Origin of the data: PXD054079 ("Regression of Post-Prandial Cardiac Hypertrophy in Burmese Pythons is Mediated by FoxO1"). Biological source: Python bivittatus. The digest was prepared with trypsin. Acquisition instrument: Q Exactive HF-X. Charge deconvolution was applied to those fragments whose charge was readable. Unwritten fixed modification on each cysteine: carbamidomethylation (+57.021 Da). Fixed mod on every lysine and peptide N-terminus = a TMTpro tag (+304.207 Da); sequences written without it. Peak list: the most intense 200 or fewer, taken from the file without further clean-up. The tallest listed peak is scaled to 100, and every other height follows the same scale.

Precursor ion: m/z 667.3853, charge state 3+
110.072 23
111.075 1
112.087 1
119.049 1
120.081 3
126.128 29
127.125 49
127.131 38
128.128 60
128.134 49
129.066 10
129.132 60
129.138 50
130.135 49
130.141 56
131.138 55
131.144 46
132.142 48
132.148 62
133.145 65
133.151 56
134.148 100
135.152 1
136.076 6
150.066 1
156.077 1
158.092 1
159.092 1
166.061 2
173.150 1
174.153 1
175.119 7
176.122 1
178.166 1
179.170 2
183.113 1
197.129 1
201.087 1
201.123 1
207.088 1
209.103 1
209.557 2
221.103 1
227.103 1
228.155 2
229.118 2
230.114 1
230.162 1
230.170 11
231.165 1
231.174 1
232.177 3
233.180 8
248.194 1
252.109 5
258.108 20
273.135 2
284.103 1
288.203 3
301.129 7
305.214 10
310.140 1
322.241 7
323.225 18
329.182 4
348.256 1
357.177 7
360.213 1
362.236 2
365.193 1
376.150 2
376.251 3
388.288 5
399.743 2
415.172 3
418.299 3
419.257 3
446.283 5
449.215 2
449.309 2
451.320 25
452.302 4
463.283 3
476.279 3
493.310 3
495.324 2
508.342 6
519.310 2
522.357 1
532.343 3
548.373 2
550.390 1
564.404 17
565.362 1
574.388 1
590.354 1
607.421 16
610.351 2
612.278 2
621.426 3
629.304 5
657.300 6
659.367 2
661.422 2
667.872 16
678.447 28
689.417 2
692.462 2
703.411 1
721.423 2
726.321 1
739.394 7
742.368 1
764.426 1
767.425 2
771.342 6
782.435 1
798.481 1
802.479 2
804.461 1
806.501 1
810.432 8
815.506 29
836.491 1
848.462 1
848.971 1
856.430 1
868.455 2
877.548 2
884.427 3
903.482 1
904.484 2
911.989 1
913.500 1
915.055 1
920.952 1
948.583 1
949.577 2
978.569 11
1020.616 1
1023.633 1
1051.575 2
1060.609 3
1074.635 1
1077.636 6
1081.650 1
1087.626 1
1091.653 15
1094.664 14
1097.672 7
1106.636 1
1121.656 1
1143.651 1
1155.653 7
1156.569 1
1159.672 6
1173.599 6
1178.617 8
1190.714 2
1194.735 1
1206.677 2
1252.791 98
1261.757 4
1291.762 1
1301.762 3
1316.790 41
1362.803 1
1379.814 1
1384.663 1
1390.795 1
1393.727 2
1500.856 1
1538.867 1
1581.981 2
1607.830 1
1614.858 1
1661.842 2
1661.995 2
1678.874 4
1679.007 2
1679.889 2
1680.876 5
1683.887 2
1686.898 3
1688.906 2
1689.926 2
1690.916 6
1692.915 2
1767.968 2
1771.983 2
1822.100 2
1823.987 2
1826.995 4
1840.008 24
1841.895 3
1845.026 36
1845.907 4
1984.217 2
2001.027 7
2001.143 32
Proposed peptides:
* GTFEAIQLNDKR - 90%
Modified residues: only the fixed ones; Theoretical neutral mass: 1999.1348 Da; Intensity explained: 55%; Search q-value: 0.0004; Taxon: Python bivittatus
Ions assigned: 134.148 [tag reporter], 133.145 [tag reporter], 132.148 [tag reporter], 128.128 [tag reporter], 129.132 [tag reporter], 130.141 [tag reporter], 133.151 [tag reporter], 131.138 [tag reporter], 129.138 [tag reporter], 128.134 [tag reporter], 130.135 [tag reporter], 127.125 [tag reporter], 132.142 [tag reporter], 131.144 [tag reporter], 127.131 [tag reporter], 126.128 [tag reporter], 607.421 [y2], 305.214 [intact tag], 810.432 [b5], 739.394 [b4], 175.119 [y1], 1077.636 [y6], 1261.757 [y8], 120.081 [imm. F], 1060.609 [y6-NH3], 463.283 [b2], 1393.727 [b10], 610.351 [b3], 1190.714 [y7], 362.236 [b1], 1051.575 [b7], 949.577 [y5], 1390.795 [y9], 836.491 [y4], 135.152 [tag reporter], 158.092 [y1-NH3], 782.435 [a5], 112.087 [imm. R-NH3], 176.122 [y1 iso1]